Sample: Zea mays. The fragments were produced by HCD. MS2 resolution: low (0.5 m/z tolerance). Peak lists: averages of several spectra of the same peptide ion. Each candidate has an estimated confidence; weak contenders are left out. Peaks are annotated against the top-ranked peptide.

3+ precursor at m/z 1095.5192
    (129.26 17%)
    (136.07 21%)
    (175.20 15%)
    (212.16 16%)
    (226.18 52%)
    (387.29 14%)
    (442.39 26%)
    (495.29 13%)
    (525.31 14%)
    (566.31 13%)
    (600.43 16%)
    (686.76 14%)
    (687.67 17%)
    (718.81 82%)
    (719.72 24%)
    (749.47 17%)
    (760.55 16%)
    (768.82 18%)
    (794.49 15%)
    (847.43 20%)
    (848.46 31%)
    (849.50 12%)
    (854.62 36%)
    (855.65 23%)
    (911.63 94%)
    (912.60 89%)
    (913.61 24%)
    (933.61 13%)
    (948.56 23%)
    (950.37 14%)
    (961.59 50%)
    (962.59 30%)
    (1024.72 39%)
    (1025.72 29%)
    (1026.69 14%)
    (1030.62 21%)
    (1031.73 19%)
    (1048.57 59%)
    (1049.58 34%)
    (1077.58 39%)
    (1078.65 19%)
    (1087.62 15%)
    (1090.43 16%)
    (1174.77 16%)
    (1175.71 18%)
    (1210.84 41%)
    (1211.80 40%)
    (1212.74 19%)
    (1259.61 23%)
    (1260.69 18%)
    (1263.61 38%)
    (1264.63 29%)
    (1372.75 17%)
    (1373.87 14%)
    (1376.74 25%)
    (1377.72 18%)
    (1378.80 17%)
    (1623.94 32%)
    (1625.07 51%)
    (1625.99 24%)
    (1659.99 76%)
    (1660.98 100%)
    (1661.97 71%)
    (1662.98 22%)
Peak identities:
1048.57 → b9+
961.59 → b8+
1077.58 → y10+
1263.61 → y11+
1049.58 → b9+ M+1
848.46 → b7+
962.59 → b8+ M+1
1264.63 → y11+ M+1
1376.74 → y12+
1259.61 → b11+
948.56 → y9+
136.07 → immonium Y
1030.62 → b9-H2O+
847.43 → y8+
1078.65 → y10+ M+1
1377.72 → y12+ M+1
1260.69 → b11+ M+1
1372.75 → b12+
129.26 → y1-H2O+
749.47 → b6+
760.55 → y7+
1373.87 → b12+ M+1
495.29 → y4+
566.31 → y5+
849.50 → b7+ M+1
Top candidate: DRGYQEVLSPNIYNMQLWETSGHAANYK (99%)
Elemental formula: C145H214N40O46S
Theoretical neutral mass: 3283.5357 Da
Cleavages seen: 14 of 27
Residues the ladder does not order: D1-E6, P10-N11, Y13-Q16, G22-H23, A25-K28